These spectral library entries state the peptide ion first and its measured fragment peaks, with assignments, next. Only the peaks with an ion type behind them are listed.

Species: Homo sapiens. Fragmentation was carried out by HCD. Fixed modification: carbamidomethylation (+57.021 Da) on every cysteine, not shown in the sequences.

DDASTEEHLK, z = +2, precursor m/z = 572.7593
110.07/35 "immonium H";129.10/24 "y1-18";130.09/31 "y1-17";
147.11/36 "y1";203.07/21 "a2";231.06/86 "b2";
260.20/40 "y2";274.10/18 "a3";302.10/50 "b3";
371.12/17 "b4-18";380.19/21 "int EHL";396.15/13 "int EEH";
397.26/72 "y3";508.29/20 "y4-18";526.30/50 "y4";
756.39/85 "y6";843.42/100 "y7";885.33/14 "b8";
914.46/56 "y8";915.46/61 "y8+i";1029.49/33 "y9";
1144.52/47 "p"
Match confidence: 0.99

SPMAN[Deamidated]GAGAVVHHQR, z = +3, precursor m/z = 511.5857
157.10/32 "a2";185.09/27 "b2";289.15/15 "y4^2";
298.12/17 "b3-18";303.18/17 "y2";316.13/15 "b3";
440.24/22 "y3";452.25/17 "y8^2";482.57/32 "y14^3";
516.28/32 "y10^2";573.79/29 "y11^2";577.29/52 "y4";
609.31/100 "y12^2";676.37/56 "y5";775.43/21 "y6"
Match confidence: 0.99

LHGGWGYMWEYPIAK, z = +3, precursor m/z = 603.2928
110.07/11 "immonium H";129.10/13 "y1-18";130.09/7 "y1-17";
136.08/61 "immonium Y";147.11/10 "y1";159.09/100 "immonium W";
183.15/19 "int PI-28";195.09/4 "int HG";200.14/8 "y2-18";
211.14/13 "int PI";218.15/33 "y2";251.15/15 "b2";
261.12/6 "int YP";282.18/19 "int PIA";290.13/13 "int MW-28";
316.13/10 "int WE";318.13/8 "int MW";331.23/6 "y3";
358.15/6 "int GGWG";374.21/6 "int YPI";410.28/4 "y4-18";
428.29/76 "y4";445.23/17 "y7-17^2";551.27/8 "b5";
580.30/8 "a6";590.28/8 "b6-18";591.35/57 "y5";
608.29/32 "b6";702.38/17 "y6-18";720.39/43 "y6";
743.36/18 "a7";753.34/8 "b7-18";771.36/54 "b7";
874.40/7 "a8";884.38/4 "b8-18";902.40/23 "b8";
906.47/39 "y7";1037.51/4 "y8"
Match confidence: 0.99